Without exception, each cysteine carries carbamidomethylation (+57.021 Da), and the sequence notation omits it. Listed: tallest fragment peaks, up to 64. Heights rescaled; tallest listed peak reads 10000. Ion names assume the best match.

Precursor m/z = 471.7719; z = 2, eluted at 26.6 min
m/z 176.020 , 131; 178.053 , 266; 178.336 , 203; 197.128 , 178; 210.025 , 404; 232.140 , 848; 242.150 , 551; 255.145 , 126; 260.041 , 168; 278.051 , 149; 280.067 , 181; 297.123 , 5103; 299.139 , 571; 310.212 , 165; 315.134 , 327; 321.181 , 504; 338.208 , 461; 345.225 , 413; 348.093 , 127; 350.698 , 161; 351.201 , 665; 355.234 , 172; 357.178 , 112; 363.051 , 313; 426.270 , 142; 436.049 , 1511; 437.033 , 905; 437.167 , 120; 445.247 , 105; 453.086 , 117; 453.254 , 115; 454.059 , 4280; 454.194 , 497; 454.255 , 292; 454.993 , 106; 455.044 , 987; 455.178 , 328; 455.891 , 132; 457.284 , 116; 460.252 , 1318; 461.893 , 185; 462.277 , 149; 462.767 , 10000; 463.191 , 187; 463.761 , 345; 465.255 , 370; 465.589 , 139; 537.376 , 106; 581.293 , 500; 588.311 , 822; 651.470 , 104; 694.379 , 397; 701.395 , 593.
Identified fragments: y2 232.140 | b2 242.150 | b3-NH3 338.208 | y3 345.225 | y6 2+ 351.201 | b3 355.234 | LQD internal 357.178 | y4 460.252 | prec-H2O 2+ 462.767 | b5-NH3 581.293 | y5 588.311 | b6-NH3 694.379 | y6 701.395
Proposed sequence: QLLQDLGR
Probability correct: 99%
Calculated mass: 941.5294 Da; Precursor error: -0.2 ppm; Cleavages seen: 5 of 7; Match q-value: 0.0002; Order taken from the database: Q1-L2, G7-R8

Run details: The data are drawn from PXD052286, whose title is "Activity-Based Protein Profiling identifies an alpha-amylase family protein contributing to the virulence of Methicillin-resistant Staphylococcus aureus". Species of origin: Staphylococcus aureus. Sample conditions: strain: USA300 JE2; material: cells; medium: tryptic soy agar with 100 mM MgCl2; time: 24 h growth; extract: streptavidin enrichment of probe-labelled proteins. Enzymatic digestion was performed using trypsin. Spectra were acquired by CID fragmentation; the instrument was LTQ Orbitrap.